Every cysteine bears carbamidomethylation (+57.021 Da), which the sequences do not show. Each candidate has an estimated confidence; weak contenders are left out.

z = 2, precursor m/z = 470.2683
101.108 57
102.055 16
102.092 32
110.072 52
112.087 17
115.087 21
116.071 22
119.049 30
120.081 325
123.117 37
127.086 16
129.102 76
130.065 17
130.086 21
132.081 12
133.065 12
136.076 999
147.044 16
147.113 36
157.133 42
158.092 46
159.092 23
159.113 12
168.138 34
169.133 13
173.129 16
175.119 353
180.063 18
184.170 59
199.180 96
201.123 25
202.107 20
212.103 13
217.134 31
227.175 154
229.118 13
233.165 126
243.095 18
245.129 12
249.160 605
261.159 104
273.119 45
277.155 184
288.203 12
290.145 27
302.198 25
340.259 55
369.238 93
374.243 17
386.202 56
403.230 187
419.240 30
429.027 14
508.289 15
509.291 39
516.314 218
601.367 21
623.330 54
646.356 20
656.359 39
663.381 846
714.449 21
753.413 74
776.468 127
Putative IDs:
#1 YLFILDR 0.99
Modified residues: none
Chemical formula: C46H70N10O11
Calculated monoisotopic mass: 938.5226 Da
Error: -0.5 ppm
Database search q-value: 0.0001
Protein: Melanoregulin (mreg, Q6GQM0)
Position in protein: 166-172
Organism: Danio rerio
Peak annotations: {"immonium Y": 136.076, "y5": 663.381, "a2": 249.160, "y1": 175.119, "immonium F": 120.081, "y4": 516.314, "y3": 403.230, "b2": 277.155, "internal-IL": 227.175, "y6": 776.468, "internal-LF-28": 233.165, "internal-LF": 261.159, "internal-IL-28": 199.180, "y3-17": 386.202, "y1-17": 158.092, "y2-17": 273.119, "y2": 290.145, "internal-LD-28": 201.123, "y5-17": 646.356, "immonium R-17": 112.087, "internal-LFI": 374.243, "internal-LD": 229.118}

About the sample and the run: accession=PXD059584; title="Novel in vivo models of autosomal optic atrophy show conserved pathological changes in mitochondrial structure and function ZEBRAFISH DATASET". Species sampled: Danio rerio. Sample conditions: material: larval heads. Peptides were generated by digestion with trypsin. Spectra from Q Exactive. Charge deconvolution was applied to those fragments whose charge was readable.